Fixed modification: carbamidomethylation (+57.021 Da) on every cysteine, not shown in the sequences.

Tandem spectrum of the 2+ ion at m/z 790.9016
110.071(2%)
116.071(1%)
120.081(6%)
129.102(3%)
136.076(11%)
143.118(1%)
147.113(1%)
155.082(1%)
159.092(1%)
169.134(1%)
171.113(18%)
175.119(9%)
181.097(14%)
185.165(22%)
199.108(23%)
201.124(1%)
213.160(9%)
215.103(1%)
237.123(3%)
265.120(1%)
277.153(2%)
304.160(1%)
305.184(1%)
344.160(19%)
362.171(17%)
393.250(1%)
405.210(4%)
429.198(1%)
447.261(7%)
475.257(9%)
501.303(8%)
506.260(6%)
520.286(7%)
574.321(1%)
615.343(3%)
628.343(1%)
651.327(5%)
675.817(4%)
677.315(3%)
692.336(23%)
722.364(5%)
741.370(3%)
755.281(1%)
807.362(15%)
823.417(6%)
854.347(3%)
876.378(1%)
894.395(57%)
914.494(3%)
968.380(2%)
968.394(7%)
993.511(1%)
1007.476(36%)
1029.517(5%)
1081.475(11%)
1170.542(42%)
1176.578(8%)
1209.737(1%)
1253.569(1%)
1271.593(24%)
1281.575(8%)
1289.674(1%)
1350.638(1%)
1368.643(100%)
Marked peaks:
  175.119 y1 +R
  304.160 y2 +E
  405.210 y3 +T
  506.260 y4 +T
  692.336 y5 +W
  807.362 y6 +D
  894.395 y7 +S
  1007.476 y8 +L
  1170.542 y9 +Y
  1271.593 y10 +T
  1368.643 y11 +P
  741.370 y12²⁺ +L
  213.160 b2 +VL
  574.321 b5 +PTY
  1176.578 b10
  876.378 y7-H2O
  1253.569 y10-H2O
  1350.638 y11-H2O
  675.817 y11-H2O²⁺
  393.250 b4-H2O
  185.165 a2
  171.113 internal PT-CO
  181.097 internal PT-H2O
  199.108 internal PT
  201.124 internal LS
  237.123 internal TY-CO
  265.120 internal TY
  277.153 internal YL
  344.160 internal PTY-H2O
  362.171 internal PTY
  475.257 internal LPTY
  677.315 internal PTYLSD
  136.076 imm(Y)
  159.092 imm(W)
Peptide: VLPTYLSDWTTER (0.99)
Monoisotopic mass: 1579.7882 Da | Precursor error: +0.3 ppm | Bonds covered: 12 of 12 | Residues whose order the peaks leave open: none

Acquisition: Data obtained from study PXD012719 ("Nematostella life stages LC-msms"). The sample was obtained from Nematostella vectensis. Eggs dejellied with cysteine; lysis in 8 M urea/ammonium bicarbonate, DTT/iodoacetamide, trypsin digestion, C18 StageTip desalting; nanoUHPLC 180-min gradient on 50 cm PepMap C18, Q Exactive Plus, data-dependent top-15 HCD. Protease: trypsin. Charge deconvolution was applied to those fragments whose charge was readable.